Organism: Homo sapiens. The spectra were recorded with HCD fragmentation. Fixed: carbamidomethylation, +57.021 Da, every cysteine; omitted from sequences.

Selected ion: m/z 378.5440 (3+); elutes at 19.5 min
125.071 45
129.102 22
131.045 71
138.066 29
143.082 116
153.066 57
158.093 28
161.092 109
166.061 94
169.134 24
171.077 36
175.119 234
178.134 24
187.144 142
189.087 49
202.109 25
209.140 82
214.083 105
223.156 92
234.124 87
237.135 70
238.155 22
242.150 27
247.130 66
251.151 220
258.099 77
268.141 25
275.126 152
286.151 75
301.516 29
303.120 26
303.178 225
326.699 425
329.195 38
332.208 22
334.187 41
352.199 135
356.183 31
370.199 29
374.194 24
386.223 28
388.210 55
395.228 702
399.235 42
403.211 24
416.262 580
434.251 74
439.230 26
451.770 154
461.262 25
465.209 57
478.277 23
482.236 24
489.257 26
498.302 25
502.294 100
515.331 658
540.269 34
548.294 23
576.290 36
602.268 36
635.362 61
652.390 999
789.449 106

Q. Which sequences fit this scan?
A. (carb)-STLHHVLQR
Reliability: 0.99

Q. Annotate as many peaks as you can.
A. b1 131.05, y1-NH3 158.09, y1 175.12, int. HV-CO 209.14, b2-H2O 214.08, int. LH-CO 223.16, int. HV 237.14, int. LQ 242.15, int. HH-CO 247.13, int. LH 251.15, int. HH 275.13, y2-NH3 286.15, y7+++ 301.52, y2 303.18, y5++ 326.70, int. TLH-H2O 334.19, int. TLH 352.20, int. HHV 374.19, int. LHH 388.21, y6++ 395.23, y3-NH3 399.24, y3 416.26, y7++ 451.77, int. HVLQ 478.28, b4 482.24, int. TLHH 489.26, y4-NH3 498.30, y8++ 502.29, y4 515.33, y5-NH3 635.36, y5 652.39, y6 789.45